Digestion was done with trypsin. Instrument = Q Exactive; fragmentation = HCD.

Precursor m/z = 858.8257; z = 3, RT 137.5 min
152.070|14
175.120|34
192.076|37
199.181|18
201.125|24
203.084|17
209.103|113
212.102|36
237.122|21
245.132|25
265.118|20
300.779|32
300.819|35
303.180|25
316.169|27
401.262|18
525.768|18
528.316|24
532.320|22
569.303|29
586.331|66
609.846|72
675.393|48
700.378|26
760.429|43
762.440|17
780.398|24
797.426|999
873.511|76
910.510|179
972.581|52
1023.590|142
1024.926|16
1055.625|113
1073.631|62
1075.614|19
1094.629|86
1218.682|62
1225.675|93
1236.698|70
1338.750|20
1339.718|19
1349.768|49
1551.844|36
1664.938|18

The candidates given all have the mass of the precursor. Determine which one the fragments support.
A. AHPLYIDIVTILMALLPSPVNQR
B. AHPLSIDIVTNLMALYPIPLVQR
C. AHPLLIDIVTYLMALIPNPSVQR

The answer is C.

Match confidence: high
Peak assignments:
ion	m/z
y(1)	175.12
y(2)	303.18
y(5)	586.33
y(6)	700.38
y(7)	797.43
y(8)	910.51
y(9)	1023.59
y(10)	1094.63
y(11)	1225.68
y(12)	1338.75
b(2)	209.10
b(5)	532.32
b(7)	760.43
b(8)	873.51
b(9)	972.58
b(10)	1073.63
b(11)	1236.70
b(12)	1349.77
b(12)(2+)	675.39
b(14)	1551.84
b(15)	1664.94
y(5)-NH3	569.30
y(7)-NH3	780.40
b(10)-H2O	1055.63
b(10)-H2O(2+)	528.32
b(11)-H2O	1218.68
b(11)-H2O(2+)	609.85
int(VT)	201.13
int(MA)	203.08
int(PN)	212.10
int(TY-CO)	237.12
int(LM)	245.13
int(TY)	265.12
int(LMA)	316.17